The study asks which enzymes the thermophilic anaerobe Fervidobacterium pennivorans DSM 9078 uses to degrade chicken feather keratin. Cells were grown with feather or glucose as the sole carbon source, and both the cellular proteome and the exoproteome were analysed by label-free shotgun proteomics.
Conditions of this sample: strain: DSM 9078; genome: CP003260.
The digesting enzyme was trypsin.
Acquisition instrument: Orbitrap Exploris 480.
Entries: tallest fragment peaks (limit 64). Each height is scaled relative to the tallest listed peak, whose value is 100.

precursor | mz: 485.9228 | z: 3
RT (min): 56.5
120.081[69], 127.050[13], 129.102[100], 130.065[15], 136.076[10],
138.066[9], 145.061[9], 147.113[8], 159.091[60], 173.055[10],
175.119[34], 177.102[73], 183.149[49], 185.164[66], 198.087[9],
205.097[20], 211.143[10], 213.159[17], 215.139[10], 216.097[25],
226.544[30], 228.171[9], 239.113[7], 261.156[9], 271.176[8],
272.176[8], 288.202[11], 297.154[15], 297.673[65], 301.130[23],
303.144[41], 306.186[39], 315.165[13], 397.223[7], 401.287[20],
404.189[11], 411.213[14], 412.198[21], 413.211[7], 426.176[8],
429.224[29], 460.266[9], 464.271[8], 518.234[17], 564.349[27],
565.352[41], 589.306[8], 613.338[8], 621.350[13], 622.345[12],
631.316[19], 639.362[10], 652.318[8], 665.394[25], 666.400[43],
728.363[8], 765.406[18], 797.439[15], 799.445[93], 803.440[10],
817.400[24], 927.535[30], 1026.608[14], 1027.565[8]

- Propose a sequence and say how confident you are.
  KYHPIWLNTHF
Confidence: confident

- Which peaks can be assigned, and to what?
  {"imm F": 120.081, "imm Y": 136.076, "imm W": 159.091, "y2": 303.144, "internal PIW": 397.223, "y3": 404.189, "b3-H2O": 411.213, "b3-NH3": 412.198, "b3": 429.224, "y4": 518.234, "b5-H2O": 621.350, "b5-NH3": 622.345, "y5": 631.316, "b5": 639.362, "y6": 817.400}

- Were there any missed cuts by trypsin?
  The count is 1, after K1.

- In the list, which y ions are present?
  y2, y3, y4, y5 and y6.

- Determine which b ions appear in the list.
  b3 and b5.